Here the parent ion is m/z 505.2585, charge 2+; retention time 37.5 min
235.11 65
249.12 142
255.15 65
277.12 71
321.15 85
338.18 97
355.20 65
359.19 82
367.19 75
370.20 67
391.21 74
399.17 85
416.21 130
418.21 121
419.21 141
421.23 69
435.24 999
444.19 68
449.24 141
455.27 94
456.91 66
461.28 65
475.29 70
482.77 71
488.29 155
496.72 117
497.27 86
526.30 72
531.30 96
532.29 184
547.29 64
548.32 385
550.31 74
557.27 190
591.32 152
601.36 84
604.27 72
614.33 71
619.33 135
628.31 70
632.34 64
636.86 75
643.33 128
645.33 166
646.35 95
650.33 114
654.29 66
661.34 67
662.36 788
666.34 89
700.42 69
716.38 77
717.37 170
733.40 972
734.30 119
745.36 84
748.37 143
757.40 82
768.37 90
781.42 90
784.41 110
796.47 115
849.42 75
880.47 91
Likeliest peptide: EFANLPYR (confident)
Monoisotopic mass: 1008.5029 Da; Error: -0.4 ppm; Matched intensity: 49%; Backbone bonds with an ion: 6 of 7; Order taken from the database: Y7-R8
Fragment matches: y2 (338.18); y3 (435.24); y4 (548.32); y5 (662.36); y6 (733.40); y7 (880.47); b2 (277.12); y2-NH3 (321.15); y3-NH3 (418.21); y4-NH3 (531.30); y5-NH3 (645.33); y6-NH3 (716.38); b4-H2O (444.19); b5-H2O (557.27); a2 (249.12)

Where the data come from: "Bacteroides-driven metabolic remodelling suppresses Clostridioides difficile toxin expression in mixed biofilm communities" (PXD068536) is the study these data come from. The analysed material came from Phocaeicola dorei CL02T00C15. Conditions of this sample: strain: CL02T00C15; medium: SAB+ broth. The peptides come from proteins digested with trypsin. The peptides were measured on timsTOF Pro.